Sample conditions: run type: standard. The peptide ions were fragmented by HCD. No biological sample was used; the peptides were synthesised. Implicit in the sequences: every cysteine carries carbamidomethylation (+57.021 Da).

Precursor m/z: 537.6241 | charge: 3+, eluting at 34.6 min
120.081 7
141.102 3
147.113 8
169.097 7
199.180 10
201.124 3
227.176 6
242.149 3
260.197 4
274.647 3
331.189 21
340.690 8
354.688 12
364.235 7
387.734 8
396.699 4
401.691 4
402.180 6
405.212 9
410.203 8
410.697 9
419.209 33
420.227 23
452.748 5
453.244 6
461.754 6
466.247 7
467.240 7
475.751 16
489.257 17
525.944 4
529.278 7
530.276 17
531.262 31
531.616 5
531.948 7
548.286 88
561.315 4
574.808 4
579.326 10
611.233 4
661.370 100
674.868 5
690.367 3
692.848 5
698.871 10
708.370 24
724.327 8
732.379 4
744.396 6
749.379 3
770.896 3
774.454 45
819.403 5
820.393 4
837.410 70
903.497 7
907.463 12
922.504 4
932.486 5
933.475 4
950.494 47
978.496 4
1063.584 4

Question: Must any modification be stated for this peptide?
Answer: Negative.

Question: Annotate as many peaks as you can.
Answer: {"147.113": "y1 +K", "260.197": "y2 +L", "420.227": "y3 +C", "548.286": "y4 +Q", "274.647": "y4++", "661.370": "y5 +I", "331.189": "y5++", "774.454": "y6 +L", "387.734": "y6++", "903.497": "y7 +E", "692.848": "y11++", "227.176": "b2 +LI", "364.235": "b3 +H", "579.326": "b5 +SQ", "708.370": "b6 +E", "354.688": "b6++", "837.410": "b7 +E", "419.209": "b7++", "950.494": "b8 +L", "475.751": "b8++", "1063.584": "b9 +I", "530.276": "y4-H2O", "531.262": "y4-NH3", "561.315": "b5-H2O", "819.403": "b7-H2O", "410.203": "b7-H2O++", "410.697": "b7-NH3++", "932.486": "b8-H2O", "933.475": "b8-NH3", "467.240": "b8-NH3++", "199.180": "a2", "922.504": "a8", "531.616": "p-H2O+++", "531.948": "p-NH3+++", "242.149": "internal IQ", "402.180": "internal IQC"}

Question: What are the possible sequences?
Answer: LIHSQEELIQCLK (0.99)

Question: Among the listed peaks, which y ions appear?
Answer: y1, y2, y3, y4, y5, y6, y7 and y11.

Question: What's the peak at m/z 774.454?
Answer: m/z 774.454 represents y6, namely the last 6 residues (LIQCLK), charge 1+.

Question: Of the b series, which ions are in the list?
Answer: b2, b3, b5, b6, b7, b8 and b9.

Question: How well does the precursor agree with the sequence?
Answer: From the calculated m/z, 537.6239, an error of +0.4 ppm follows.